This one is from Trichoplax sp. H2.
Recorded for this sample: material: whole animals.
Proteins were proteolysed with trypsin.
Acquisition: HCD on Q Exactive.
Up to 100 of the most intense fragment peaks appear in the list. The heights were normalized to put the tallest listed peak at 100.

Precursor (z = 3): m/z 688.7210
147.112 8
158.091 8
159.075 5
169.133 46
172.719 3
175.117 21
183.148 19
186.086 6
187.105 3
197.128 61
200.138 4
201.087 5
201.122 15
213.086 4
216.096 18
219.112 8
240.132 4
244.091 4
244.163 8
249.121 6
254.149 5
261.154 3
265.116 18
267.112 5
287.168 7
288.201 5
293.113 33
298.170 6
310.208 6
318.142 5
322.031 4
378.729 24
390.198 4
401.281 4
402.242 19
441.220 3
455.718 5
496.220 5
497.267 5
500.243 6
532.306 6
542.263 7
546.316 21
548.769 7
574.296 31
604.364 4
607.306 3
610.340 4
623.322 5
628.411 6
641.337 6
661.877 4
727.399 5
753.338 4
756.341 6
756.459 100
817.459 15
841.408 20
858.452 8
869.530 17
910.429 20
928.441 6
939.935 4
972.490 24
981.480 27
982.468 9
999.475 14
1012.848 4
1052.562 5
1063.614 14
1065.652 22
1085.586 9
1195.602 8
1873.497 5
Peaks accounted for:
ion	m/z
y7	756.459
b10-H2O	981.480
y7++	378.729
y10	1065.652
y5	546.316
b9-H2O	910.429
b8	841.408
y8	869.530
b10	999.475
b12	1195.602
y1	147.112
b5	542.263
b11++	548.769
b9	928.441
internal-PVI	310.208
b10++	500.243
b6	641.337
internal-PIS	298.170
b9-H2O++	455.718
internal-PISAQ	497.267
b6-H2O	623.322
b4	441.220
Suggested sequence: FVHGTVAESAPVIPISAQLK (prob. 0.99)
Share of listed intensity explained: 39%
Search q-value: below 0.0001
Measured neutral mass: 2063.141 Da
Residues the ladder does not order: F1-G4, A7-E8, P14-I15, S16-L19